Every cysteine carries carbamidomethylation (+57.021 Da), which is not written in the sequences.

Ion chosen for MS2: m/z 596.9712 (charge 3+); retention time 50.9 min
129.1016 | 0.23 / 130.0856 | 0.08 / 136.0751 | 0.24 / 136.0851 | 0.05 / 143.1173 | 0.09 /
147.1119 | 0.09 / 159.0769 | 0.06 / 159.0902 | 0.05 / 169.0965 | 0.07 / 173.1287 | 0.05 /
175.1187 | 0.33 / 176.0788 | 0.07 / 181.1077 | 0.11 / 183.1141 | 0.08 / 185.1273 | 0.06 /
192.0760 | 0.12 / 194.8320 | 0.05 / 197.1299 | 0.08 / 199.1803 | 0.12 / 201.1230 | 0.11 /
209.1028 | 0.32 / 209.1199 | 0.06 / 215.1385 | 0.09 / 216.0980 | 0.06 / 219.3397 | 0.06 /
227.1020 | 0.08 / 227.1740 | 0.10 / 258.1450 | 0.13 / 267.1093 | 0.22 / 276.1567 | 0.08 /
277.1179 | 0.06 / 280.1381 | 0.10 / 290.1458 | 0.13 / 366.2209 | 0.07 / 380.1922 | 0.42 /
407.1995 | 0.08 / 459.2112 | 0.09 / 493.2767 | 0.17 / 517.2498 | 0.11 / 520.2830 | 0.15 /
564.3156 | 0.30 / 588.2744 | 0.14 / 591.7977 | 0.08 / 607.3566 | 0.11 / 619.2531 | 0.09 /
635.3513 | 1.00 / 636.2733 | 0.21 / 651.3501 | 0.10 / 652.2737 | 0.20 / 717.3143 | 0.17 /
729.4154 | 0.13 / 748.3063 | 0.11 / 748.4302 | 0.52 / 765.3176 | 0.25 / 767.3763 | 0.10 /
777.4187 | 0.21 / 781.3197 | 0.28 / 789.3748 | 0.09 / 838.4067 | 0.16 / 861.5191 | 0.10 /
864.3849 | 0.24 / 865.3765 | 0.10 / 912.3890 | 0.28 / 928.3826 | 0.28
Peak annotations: y1 = 175.1187 | y2 = 290.1458 | y5 = 652.2737 | y6 = 781.3197 | y7 = 928.3826 | b2 = 267.1093 | b3 = 380.1922 | b4 = 493.2767 | b5 = 564.3156 | b6 = 635.3513 | b7 = 748.4302 | b8 = 861.5191 | y5-64 = 588.2744 | y6-64 = 717.3143 | y7-64 = 864.3849 | a6 = 607.3566
Best candidate: EHIIAAILFENTM[+15.9949]DR, 95%
Mods: oxidation on M13
Calculated monoisotopic mass: 1787.8876 Da
Precursor mass error: +2.3 ppm
Intensity explained: 46%
Bonds covered: 11 of 14
Species: Pseudoramibacter alactolyticus
Precursor neutral mass: 1787.892 Da

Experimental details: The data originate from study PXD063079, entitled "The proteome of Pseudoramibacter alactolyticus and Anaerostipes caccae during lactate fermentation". The study's record names Anaerostipes caccae and Pseudoramibacter alactolyticus. Recorded for this sample: material: cells; time: mid-exponential phase. Protease for the digest: trypsin. The mass spectrometer used was Q Exactive, with HCD as the fragmentation method.